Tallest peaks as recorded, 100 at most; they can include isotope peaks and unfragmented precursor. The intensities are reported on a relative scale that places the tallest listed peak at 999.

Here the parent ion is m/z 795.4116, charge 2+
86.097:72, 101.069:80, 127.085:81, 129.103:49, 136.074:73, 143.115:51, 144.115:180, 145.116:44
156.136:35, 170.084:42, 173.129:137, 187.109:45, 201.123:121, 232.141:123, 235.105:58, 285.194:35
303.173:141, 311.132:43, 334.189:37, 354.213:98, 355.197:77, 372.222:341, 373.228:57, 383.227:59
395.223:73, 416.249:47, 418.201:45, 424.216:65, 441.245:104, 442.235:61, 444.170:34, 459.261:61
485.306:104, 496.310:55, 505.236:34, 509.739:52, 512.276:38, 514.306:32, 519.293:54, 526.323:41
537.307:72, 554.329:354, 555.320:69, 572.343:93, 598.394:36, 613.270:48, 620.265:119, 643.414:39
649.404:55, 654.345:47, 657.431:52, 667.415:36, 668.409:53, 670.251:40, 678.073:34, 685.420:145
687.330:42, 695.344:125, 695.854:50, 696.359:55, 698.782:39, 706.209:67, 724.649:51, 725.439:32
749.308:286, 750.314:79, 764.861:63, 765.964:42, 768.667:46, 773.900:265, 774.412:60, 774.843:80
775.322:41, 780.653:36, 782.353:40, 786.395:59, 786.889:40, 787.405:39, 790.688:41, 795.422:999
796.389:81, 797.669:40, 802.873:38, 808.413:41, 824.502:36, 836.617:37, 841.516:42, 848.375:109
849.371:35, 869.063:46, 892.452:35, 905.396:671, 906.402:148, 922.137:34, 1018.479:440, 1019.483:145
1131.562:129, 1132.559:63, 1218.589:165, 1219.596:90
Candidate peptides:
  SLK(+43.01)SILGVEDSDAGR 0.85
Monoisotopic mass: 1588.8057 Da
Intensity explained: 56%
Bonds covered: 12 of 14
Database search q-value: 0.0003
Order not fixed by the main ion series: S1-L2, G14-R15
Fragment assignments:
86.097  immonium L/I
173.129  a2
201.123  b2
232.141  y2
285.194  internal-LK(+43.01)
303.173  y3
354.213  b3-18
355.197  b3-17
372.222  b3
373.228  b3 iso1
418.201  y4
441.245  b4-18
442.235  b4-17
459.261  b4
485.306  internal-LK(+43.01)SI
505.236  y5
509.739  y10^2
554.329  b5-18
555.320  b5-17
572.343  b5
620.265  y6
657.431  a6
667.415  b6-18
668.409  b6-17
685.420  b6
695.344  y13^2
749.308  y7
750.314  y7 iso1
786.395  p-18^2
786.889  p-18^2 iso1
824.502  b8-17
841.516  b8
848.375  y8
905.396  y9
906.402  y9 iso1
1018.479  y10
1019.483  y10 iso1
1131.562  y11
1132.559  y11 iso1
1218.589  y12
1219.596  y12 iso1

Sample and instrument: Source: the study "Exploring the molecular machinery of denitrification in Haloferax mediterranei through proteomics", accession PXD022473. The sample was sourced from Haloferax mediterranei ATCC 33500. The sample: strain: R-4 (ATCC 33500); material: membrane fraction (detergent micelles); genotype: wild type; treatment: anaerobic with 50 mM nitrate (denitrifying); time: 6 days anaerobic incubation; medium: 20% salt water with 0.5% yeast extract; extract: Triton X-100 solubilised membrane proteins; method: reversed-phase peptide LC, positive ESI QTOF, Auto MS/MS. Enzyme used for proteolysis: trypsin. Fragmentation type: CID.